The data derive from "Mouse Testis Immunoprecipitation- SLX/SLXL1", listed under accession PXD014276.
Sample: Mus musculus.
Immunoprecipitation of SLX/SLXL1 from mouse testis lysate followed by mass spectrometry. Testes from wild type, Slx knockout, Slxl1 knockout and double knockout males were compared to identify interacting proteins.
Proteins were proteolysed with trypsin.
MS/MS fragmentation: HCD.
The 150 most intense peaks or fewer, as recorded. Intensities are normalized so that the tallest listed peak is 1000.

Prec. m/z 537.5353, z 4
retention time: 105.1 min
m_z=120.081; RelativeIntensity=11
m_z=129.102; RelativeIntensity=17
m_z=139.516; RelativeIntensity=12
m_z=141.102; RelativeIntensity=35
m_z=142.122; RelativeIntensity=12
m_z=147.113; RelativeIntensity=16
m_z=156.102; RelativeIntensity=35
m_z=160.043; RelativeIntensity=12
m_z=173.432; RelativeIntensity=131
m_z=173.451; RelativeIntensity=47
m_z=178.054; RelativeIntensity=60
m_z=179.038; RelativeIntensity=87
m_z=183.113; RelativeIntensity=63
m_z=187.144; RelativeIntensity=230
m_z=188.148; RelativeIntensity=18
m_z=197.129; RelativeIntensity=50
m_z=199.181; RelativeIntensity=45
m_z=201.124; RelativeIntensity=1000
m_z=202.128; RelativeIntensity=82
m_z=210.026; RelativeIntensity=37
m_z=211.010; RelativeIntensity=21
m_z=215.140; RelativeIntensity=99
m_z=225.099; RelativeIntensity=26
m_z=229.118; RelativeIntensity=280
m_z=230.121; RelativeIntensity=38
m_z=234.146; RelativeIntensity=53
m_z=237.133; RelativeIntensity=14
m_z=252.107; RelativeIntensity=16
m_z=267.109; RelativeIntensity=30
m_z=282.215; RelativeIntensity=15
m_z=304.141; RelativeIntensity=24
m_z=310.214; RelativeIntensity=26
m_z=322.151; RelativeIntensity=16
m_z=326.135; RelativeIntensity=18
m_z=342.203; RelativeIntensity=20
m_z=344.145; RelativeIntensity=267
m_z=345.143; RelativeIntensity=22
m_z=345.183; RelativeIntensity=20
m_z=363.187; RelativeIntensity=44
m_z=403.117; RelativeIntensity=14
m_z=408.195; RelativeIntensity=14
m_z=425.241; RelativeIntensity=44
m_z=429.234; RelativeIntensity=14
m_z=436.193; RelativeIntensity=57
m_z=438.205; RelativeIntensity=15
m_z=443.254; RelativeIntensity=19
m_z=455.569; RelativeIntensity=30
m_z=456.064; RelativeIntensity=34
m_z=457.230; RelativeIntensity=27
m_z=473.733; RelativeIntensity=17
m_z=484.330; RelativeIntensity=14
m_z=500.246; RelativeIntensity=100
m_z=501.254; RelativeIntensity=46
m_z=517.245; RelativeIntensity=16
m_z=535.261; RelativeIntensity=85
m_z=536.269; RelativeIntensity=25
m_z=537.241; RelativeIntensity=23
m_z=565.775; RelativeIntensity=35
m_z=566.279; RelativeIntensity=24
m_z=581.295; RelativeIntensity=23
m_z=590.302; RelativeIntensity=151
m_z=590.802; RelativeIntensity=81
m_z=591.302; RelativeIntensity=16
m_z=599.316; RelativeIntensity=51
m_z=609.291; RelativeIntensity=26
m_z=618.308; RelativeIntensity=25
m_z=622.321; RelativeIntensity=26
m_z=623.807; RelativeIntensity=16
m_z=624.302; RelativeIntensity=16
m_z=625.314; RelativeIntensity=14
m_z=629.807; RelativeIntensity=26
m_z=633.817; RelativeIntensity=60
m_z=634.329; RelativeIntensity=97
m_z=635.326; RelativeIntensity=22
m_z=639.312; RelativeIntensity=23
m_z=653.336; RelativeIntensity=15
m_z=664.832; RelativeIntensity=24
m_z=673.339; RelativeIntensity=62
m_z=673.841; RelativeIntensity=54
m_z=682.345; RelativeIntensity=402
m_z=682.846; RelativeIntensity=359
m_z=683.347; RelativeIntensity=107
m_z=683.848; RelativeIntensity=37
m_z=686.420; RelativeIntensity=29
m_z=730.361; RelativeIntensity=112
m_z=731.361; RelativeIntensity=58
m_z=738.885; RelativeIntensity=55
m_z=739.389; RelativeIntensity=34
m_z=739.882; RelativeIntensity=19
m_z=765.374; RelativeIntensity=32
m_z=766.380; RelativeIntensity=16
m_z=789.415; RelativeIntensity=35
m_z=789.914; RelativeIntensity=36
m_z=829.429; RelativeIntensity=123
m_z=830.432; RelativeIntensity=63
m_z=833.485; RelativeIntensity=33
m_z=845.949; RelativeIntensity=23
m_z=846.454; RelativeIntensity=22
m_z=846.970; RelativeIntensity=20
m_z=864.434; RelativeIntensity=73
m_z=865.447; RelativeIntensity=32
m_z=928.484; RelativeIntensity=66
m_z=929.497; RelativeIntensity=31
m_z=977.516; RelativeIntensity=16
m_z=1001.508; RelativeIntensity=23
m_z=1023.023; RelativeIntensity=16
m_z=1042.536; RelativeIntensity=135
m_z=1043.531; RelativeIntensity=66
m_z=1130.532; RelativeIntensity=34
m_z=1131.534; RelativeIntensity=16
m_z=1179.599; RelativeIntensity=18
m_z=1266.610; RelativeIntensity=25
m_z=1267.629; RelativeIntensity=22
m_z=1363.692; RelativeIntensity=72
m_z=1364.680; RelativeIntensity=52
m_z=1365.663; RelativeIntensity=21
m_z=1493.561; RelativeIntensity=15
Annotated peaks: y1 at 147.113; y2 at 234.146; y3 at 363.187; y4 at 500.246; y5 at 599.316; y6 at 730.361; y7 at 829.429; y8 at 928.484; y9 at 1042.536; y10 at 1179.599; y10++ at 590.302; y11++ at 633.817; y12 at 1363.692; y12++ at 682.345; y13++ at 738.885; y14++ at 789.415; y15++ at 845.949; b2 at 229.118; b3 at 344.145; b4 at 457.230; y1-H2O at 129.102; y12-H2O++ at 673.339; b3-H2O at 326.135; a2 at 201.124; a4 at 429.234; int. IT-CO at 187.144; int. IT-H2O at 197.129; int. IT at 215.140; int. SH at 225.099; int. VH at 237.133; int. HN at 252.107; int. HE at 267.109; int. PSH-H2O at 304.141; int. PSH at 322.151; int. LDI at 342.203; int. PSHN at 436.193; int. DIIT at 443.254; int. PSHNV at 535.261; int. PSHNVV at 634.329; int. IT-CO isotope at 188.148; a2 isotope at 202.128; b2 isotope at 230.121; y4 isotope at 501.254; int. PSHNV isotope at 536.269; y10++ isotope at 590.802; y10++ 2nd isotope at 591.302; y12-H2O++ isotope at 673.841; y12++ isotope at 682.846; y12++ 2nd isotope at 683.347; y12++ 3rd isotope at 683.848; y6 isotope at 731.361; y13++ isotope at 739.389; y14++ isotope at 789.914; y7 isotope at 830.432; y15++ isotope at 846.454; y9 isotope at 1043.531
Best hit: DLDIITIPSHNVVMVHESK - 99%
Modifications: none; Chemical formula: C94H155N25O30S; Precursor error: +1.3 ppm; Intensity explained: 75%; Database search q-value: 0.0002; Organism: Mus musculus